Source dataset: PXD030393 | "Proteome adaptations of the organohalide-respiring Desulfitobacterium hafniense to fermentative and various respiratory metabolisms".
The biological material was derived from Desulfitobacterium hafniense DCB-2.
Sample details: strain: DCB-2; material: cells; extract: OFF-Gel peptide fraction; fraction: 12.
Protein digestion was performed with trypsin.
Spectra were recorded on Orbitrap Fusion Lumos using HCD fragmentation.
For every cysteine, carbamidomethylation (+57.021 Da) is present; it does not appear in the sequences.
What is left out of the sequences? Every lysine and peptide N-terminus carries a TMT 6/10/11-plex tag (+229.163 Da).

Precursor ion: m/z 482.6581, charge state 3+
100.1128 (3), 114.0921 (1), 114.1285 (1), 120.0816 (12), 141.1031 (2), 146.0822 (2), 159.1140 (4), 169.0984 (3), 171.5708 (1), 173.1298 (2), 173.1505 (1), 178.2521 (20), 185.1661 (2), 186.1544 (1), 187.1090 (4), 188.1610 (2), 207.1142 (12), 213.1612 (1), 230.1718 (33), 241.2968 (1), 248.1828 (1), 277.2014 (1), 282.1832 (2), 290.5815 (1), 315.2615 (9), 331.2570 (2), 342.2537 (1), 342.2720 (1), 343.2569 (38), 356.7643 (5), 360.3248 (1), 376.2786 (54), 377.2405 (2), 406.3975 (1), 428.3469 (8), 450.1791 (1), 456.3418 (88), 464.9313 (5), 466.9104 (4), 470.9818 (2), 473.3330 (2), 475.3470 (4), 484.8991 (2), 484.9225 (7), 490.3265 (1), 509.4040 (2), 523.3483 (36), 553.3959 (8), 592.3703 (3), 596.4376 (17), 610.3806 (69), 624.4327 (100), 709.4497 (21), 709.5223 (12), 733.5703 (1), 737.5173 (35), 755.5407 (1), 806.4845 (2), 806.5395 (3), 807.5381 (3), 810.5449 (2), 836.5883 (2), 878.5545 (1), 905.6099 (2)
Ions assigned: 376.2786 is y1+ +K, 523.3483 is y2+ +F, 610.3806 is y3+ +S, 709.4497 is y4+ +V, 343.2569 is b1+ +L, 456.3418 is b2+ +I, 553.3959 is b3+ +P, 624.4327 is b4+ +A, 737.5173 is b5+ +I, 836.5883 is b6+ +V, 592.3703 is y3-H2O+, 905.6099 is b7-H2O+, 315.2615 is a1+, 428.3469 is a2+, 596.4376 is a4+, 709.5223 is a5+, 141.1031 is PA-CO internal, 159.1140 is VS-CO internal, 169.0984 is PA internal, 185.1661 is IV-CO internal, 187.1090 is VS internal, 213.1612 is IV internal, 282.1832 is IPA internal, 120.0816 is F immonium, 230.1718 is cleaved tag
Top hit: LIPAIVSFK (confidence 0.99)
PTMs: only the fixed ones
Chemical formula: C65[13C]8H122N12[15N]2O15
Mass error: +7.0 ppm
Intensity explained: 84%
Bonds covered: 8 of 8
Protein match: Pyruvate phosphate dikinase PEP/pyruvate-binding (Dhaf_1117, B8FZV3)
Protein positions: 511-519
Species: Desulfitobacterium hafniense
Measured neutral mass: 1444.952 Da
Order not fixed by the main ion series: none